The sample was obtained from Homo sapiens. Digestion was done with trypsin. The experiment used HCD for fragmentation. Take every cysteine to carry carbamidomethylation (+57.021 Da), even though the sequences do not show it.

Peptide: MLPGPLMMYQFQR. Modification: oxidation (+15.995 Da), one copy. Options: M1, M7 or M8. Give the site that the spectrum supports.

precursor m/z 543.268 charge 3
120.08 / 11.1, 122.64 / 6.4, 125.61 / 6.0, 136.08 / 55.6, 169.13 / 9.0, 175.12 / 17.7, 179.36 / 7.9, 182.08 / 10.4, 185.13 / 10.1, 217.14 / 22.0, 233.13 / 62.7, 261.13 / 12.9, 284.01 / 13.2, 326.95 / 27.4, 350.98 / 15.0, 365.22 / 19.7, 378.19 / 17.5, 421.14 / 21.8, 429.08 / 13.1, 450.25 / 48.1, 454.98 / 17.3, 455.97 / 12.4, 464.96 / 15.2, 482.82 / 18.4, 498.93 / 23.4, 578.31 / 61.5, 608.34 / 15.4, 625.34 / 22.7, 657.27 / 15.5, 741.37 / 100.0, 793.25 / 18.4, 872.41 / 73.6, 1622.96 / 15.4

The site turns out to be M1: M(+15.99)LPGPLMMYQFQR. M1 accounts for b2 at 261.13 and b6 at 625.34, which M7 cannot do. Judged by b2 at 261.13, b6 at 625.34 and y6 at 872.41, the fit is to M1 and not to M8.

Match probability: 0.98
Marked peaks: 120.08 Imm-F | 136.08 Imm-Y | 175.12 y1 | 233.13 a2 | 261.13 b2 | 365.22 internal LPGP | 450.25 y3 | 578.31 y4 | 625.34 b6 | 741.37 y5 | 872.41 y6